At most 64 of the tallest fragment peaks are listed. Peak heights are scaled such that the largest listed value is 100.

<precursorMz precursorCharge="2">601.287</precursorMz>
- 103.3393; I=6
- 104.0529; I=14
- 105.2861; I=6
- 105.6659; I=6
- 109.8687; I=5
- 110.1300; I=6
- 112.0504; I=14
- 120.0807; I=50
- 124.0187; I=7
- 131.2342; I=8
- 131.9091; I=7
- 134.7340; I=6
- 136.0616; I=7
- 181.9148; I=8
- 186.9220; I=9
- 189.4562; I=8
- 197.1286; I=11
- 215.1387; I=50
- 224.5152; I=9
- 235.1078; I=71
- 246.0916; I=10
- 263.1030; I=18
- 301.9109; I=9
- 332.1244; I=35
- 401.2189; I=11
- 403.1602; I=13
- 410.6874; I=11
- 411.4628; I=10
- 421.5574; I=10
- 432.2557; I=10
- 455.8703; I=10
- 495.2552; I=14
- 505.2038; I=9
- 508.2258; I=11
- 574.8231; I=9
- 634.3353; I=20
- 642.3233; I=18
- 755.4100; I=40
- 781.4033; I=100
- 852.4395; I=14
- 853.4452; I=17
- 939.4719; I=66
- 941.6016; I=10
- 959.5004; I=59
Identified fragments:
ion	m/z
immonium M	104.0529
immonium F	120.0807
a2	235.1078
b2	263.1030
b3-H2O	332.1244
b4-H2O	403.1602
y4	432.2557
y6	634.3353
y7	781.4033
y8	852.4395
y9	939.4719
Top candidate: DFSAFMASGIR [99%]
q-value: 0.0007
Protein's organism: Exaiptasia diaphana
Neutral mass: 1200.559 Da

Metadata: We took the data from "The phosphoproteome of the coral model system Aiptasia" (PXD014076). The origin of the sample is Exaiptasia diaphana. Experimental condition: material: whole anemones; extract: TiO2 phosphopeptide enrichment after high pH fractionation. The peptides come from proteins digested with trypsin. Peaks come from MaxQuant's processed lists, in which most multiply charged fragments are given as 1+.